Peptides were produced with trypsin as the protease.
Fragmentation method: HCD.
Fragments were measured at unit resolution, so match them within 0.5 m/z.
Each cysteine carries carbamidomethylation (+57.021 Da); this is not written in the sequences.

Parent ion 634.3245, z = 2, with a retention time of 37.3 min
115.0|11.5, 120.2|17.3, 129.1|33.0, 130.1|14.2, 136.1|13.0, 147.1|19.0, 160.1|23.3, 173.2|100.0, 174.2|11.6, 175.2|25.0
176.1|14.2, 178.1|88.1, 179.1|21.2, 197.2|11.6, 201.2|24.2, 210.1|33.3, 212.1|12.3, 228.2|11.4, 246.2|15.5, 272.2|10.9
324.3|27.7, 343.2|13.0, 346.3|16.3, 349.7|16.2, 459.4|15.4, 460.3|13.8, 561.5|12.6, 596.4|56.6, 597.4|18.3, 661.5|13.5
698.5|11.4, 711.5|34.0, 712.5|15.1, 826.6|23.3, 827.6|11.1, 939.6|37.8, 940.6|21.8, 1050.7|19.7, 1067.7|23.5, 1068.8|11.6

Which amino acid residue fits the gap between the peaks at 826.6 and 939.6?
They sit 113.0 apart, and that matches leucine or isoleucine (L/I) (residue mass 113.1).

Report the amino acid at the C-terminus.
The residue is arginine (R).

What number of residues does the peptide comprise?
Peptide length = 11 residues.

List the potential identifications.
- TVQLDDHLNGR (0.99)

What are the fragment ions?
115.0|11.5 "n/a", 120.2|17.3 "n/a", 129.1|33.0 "n/a", 130.1|14.2 "n/a", 136.1|13.0 "n/a", 147.1|19.0 "n/a", 160.1|23.3 "n/a", 173.2|100.0 "a(2)", 174.2|11.6 "n/a", 175.2|25.0 "y(1)"
176.1|14.2 "n/a", 178.1|88.1 "n/a", 179.1|21.2 "n/a", 197.2|11.6 "n/a", 201.2|24.2 "b(2)", 210.1|33.3 "n/a", 212.1|12.3 "n/a", 228.2|11.4 "n/a", 246.2|15.5 "n/a", 272.2|10.9 "n/a"
324.3|27.7 "n/a", 343.2|13.0 "n/a", 346.3|16.3 "y(3)", 349.7|16.2 "n/a", 459.4|15.4 "y(4)", 460.3|13.8 "n/a", 561.5|12.6 "n/a", 596.4|56.6 "y(5)", 597.4|18.3 "y(5) M+1", 661.5|13.5 "n/a"
698.5|11.4 "n/a", 711.5|34.0 "y(6)", 712.5|15.1 "y(6) M+1", 826.6|23.3 "y(7)", 827.6|11.1 "y(7) M+1", 939.6|37.8 "y(8)", 940.6|21.8 "y(8) M+1", 1050.7|19.7 "n/a", 1067.7|23.5 "y(9)", 1068.8|11.6 "y(9) M+1"

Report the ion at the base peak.
The ion a(2) accounts for m/z 173.2: the first 2 residues (TV), charge 1+, minus CO.

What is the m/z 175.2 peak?
The peak at m/z 175.2 is y(1): the last residue (R), charge 1+.

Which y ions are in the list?
y1, y3, y4, y5, y6, y7, y8 and y9.

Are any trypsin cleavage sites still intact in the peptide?
The peptide contains none.